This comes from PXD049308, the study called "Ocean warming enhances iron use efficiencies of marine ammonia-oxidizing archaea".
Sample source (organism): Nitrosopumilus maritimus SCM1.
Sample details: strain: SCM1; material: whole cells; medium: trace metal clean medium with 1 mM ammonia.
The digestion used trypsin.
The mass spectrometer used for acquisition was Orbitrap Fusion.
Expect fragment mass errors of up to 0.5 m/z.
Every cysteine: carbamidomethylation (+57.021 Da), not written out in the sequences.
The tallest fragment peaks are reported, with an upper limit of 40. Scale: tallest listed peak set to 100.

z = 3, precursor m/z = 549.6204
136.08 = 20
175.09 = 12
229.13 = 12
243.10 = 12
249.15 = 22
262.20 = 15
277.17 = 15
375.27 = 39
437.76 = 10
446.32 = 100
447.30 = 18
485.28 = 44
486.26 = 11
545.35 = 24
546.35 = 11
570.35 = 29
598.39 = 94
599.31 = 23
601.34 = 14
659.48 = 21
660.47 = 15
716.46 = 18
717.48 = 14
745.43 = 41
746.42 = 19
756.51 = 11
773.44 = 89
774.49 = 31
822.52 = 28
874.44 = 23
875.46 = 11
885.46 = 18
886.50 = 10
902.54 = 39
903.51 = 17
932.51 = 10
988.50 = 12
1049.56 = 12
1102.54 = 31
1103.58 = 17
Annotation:
175.09,y1 +R
262.20,y2 +S
375.27,y3 +L
446.32,y4 +A
545.35,y5 +V
659.48,y6 +N
716.46,y7 +G
773.44,y8 +G
902.54,y9 +E
1049.56,y10 +F
485.28,b4
243.10,b4²⁺
598.39,b5 +I
745.43,b6 +F
874.44,b7 +E
437.76,b7²⁺
988.50,b9 +GG
1102.54,b10 +N
601.34,b11²⁺ +V
885.46,y9-NH3
570.35,a5
447.30,y4 iso1
486.26,b4 iso1
546.35,y5 iso1
599.31,b5 iso1
746.42,b6 iso1
774.49,y8 iso1
875.46,b7 iso1
886.50,y9-NH3 iso1
903.51,y9 iso1
1103.58,b10 iso1
Top hit: RPACIFEGGNVALSR - 99%
Mods: only the fixed ones; Elemental formula: C70H115N23O21S; Calculated mass: 1645.8359 Da; Precursor error: +2.1 ppm; Share of listed intensity explained: 86%; Backbone bonds with an ion: 11 of 14; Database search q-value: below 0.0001; Taxon: Nitrosopumilus maritimus